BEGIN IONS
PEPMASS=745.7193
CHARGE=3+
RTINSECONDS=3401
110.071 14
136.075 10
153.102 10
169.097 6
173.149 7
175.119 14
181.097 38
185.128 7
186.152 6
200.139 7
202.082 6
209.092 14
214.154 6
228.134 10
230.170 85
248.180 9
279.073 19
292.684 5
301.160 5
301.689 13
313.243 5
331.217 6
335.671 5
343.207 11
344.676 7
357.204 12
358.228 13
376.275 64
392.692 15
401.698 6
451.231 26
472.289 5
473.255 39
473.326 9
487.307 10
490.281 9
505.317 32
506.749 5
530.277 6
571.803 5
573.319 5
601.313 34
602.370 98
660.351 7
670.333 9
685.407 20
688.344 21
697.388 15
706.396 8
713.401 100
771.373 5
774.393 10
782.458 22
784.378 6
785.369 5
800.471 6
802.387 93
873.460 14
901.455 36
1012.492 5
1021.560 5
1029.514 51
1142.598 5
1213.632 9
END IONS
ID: (+229.16)-QDQSNVQIAAAPT(+79.97)PEK(+229.16)
Estimated confidence: confident
Elemental formula: C87[13C]8H158N23[15N]2O34P; Theoretical neutral mass: 2234.1350 Da; Precursor mass error: +0.5 ppm; Explained intensity: 66%; Bond coverage: 12 of 15; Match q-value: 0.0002; From protein: Outer kinetochore KNL1 complex subunit KNL1 (KNL1, Q8NG31); Location: 527-542; Taxon: Homo sapiens; Order taken from the database: A10-T13
Marked peaks: {"int. AP": 169.097, "int. IA": 185.128, "int. VQ-28": 200.139, "int. SN": 202.082, "int. VQ": 228.134, "tag ion": 230.170, "int. PT(+79.97)": 279.073, "y3-18^2+": 292.684, "y3^2+": 301.689, "y4-98^2+": 343.207, "b1": 358.228, "y1": 376.275, "b2": 473.255, "y2-18": 487.307, "y2": 505.317, "a3": 573.319, "b3": 601.313, "y3": 602.370, "a4": 660.351, "b4-18": 670.333, "y4-98": 685.407, "b4": 688.344, "a5": 774.393, "y5-98": 782.458, "b5-18": 784.378, "b5": 802.387, "a6": 873.460, "b6": 901.455, "b7-17": 1012.492, "b7": 1029.514, "b8": 1142.598, "b9": 1213.632}

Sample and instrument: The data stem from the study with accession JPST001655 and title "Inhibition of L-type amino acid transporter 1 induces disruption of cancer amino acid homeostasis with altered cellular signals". This sample is of Homo sapiens origin. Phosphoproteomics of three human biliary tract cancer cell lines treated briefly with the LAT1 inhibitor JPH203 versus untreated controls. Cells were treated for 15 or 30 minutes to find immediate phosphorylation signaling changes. Conditions of this sample: material: biliary tract cancer cells; strain: KKU-100; time: 15 min; extract: Fe(III)-IMAC phosphopeptide enrichment. The proteins had been digested by trypsin. Which instrument? Q Exactive.